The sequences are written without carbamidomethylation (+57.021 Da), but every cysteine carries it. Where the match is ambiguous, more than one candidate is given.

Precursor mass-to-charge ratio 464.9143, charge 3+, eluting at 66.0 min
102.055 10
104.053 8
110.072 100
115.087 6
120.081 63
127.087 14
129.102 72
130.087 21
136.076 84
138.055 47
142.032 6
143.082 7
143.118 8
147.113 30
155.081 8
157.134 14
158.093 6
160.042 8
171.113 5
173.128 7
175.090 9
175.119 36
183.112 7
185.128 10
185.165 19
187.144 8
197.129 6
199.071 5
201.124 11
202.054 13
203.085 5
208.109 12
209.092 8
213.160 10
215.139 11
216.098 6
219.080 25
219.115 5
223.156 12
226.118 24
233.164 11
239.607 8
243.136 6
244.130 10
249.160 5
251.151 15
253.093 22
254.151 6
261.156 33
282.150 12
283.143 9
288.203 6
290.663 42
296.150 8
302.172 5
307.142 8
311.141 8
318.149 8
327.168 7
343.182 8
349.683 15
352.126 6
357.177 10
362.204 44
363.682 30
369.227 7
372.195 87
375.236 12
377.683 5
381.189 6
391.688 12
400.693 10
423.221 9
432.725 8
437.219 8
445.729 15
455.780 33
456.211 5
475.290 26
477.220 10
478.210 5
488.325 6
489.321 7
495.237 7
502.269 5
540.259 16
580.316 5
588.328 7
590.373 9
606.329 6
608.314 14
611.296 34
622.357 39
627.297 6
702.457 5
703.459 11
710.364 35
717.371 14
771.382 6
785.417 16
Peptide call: HDKNLYFLTNK
Confidence: near certain
Molecular formula: C64H97N17O18
Monoisotopic mass: 1391.7197 Da
Precursor mass error: +0.9 ppm
Explained intensity: 39%
Backbone bonds with an ion: 9 of 10
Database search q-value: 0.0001
Protein match: Protein EFR3 homolog A (Efr3a, Q8BG67)
Residues whose order the peaks leave open: H1-D2
Fragment ions:
110.072  imm. H
136.076  imm. Y
129.102  y1-H2O
120.081  imm. F
362.204  y3
622.357  y5
261.156  y2
147.113  y1
475.290  y4
253.093  b2
130.087  y1-NH3
785.417  y6
608.314  b5
477.220  b4-H2O
244.130  y2-NH3
296.150  b5-NH3 2+
239.607  b4-NH3 2+
495.237  b4
771.382  b6
381.189  b3
377.683  b6-NH3 2+
478.210  b4-NH3

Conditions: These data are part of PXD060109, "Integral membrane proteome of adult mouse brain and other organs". The biological source of the sample is Mus musculus. Recorded for this sample: genotype: wild type; material: kidney; extract: integral membrane fraction (carbonate-extracted); time: adult. Digestion enzyme: trypsin.